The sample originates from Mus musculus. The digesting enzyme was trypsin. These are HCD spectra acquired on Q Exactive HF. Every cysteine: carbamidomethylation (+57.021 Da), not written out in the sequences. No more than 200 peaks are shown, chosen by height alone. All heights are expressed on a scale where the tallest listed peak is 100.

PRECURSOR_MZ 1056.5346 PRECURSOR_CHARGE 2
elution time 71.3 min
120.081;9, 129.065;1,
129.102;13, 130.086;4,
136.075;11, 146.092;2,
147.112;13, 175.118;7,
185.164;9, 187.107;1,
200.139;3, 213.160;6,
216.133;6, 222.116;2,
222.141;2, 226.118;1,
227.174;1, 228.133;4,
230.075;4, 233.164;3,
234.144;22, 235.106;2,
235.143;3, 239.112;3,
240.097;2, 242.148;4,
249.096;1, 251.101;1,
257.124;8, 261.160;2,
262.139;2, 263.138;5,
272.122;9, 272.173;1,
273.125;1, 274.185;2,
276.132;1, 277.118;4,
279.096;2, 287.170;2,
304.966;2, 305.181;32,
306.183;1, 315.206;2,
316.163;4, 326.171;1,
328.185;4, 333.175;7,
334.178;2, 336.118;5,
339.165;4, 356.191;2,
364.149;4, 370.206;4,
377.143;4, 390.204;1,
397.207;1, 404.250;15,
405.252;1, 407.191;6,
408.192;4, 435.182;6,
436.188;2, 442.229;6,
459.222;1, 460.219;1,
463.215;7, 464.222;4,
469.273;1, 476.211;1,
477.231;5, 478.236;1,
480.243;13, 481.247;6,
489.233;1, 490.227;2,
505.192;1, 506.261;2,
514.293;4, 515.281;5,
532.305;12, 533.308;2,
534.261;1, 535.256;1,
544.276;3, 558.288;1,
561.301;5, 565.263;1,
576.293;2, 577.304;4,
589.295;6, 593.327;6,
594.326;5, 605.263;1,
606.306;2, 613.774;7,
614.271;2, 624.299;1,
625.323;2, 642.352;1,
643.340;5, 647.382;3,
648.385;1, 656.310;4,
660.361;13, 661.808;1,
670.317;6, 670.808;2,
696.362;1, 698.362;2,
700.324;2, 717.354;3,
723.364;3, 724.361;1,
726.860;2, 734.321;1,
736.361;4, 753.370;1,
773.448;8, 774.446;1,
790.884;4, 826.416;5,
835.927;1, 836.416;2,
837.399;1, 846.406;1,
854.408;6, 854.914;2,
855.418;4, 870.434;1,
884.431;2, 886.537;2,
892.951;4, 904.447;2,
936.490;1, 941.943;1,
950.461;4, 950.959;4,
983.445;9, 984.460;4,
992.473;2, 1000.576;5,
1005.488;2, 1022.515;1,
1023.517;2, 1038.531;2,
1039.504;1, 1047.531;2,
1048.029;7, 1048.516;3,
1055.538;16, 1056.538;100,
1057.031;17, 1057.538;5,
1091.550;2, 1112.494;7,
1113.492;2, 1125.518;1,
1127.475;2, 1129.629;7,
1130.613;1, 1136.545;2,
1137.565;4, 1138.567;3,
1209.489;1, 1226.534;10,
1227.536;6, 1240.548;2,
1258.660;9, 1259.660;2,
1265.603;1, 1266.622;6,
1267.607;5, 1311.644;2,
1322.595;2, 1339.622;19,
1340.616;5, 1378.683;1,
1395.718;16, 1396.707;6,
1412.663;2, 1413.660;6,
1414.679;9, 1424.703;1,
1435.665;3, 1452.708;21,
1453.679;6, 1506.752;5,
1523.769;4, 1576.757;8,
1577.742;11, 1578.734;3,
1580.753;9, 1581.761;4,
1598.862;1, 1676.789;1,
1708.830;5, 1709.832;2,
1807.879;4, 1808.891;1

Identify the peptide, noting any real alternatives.
LVDNFQHEENLLQQVASK
Confidence in the match: 99%

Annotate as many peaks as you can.
  120.081 imm(F)
  129.102 y1-H2O
  130.086 y1-NH3
  147.112 y1
  185.164 a2
  200.139 internal-NL-CO
  213.160 b2
  216.133 y2-H2O
  227.174 internal-LL
  228.133 internal-NL
  230.075 internal-DN
  234.144 y2
  242.148 internal-LQ
  257.124 internal-QQ
  276.132 internal-FQ
  287.170 y3-H2O
  305.181 y3
  306.183 y3 isotope
  328.185 b3
  356.191 internal-QQV
  370.206 internal-LQQ
  377.143 internal-DNF
  404.250 y4
  405.252 y4 isotope
  442.229 b4
  469.273 internal-NLLQ
  476.211 internal-VDNF
  514.293 y5-H2O
  515.281 y5-NH3
  532.305 y5
  533.308 y5 isotope
  561.301 a5
  589.295 b5
  605.263 b10-NH3++
  613.774 b10++
  614.271 b10++ isotope
  642.352 y6-H2O
  643.340 y6-NH3
  660.361 y6
  661.808 b11-NH3++
  670.317 b11++
  698.362 y12++
  700.324 b6-NH3
  717.354 b6
  726.860 b12++
  773.448 y7
  774.446 y7 isotope
  790.884 b13++
  826.416 a7
  835.927 y14++
  837.399 b7-NH3
  846.406 b14-NH3++
  854.408 b7
  855.418 b7 isotope
  884.431 y15-NH3++
  886.537 y8
  892.951 y15++
  904.447 b15++
  941.943 y16-NH3++
  950.461 y16++
  950.959 y16++ isotope
  983.445 b8
  1000.576 y9
  1047.531 p-H2O++
  1048.029 p-NH3++
  1056.538 p++
  1057.031 p++ isotope
  1057.538 p++ 2nd isotope
  1112.494 b9
  1113.492 b9 isotope
  1129.629 y10
  1226.534 b10
  1227.536 b10 isotope
  1258.660 y11
  1259.660 y11 isotope
  1322.595 b11-NH3
  1339.622 b11
  1340.616 b11 isotope
  1378.683 y12-NH3
  1395.718 y12
  1424.703 a12
  1435.665 b12-NH3
  1452.708 b12
  1506.752 y13-NH3
  1523.769 y13
  1580.753 b13
  1581.761 b13 isotope
  1708.830 b14
  1709.832 b14 isotope
  1807.879 b15
  1808.891 b15 isotope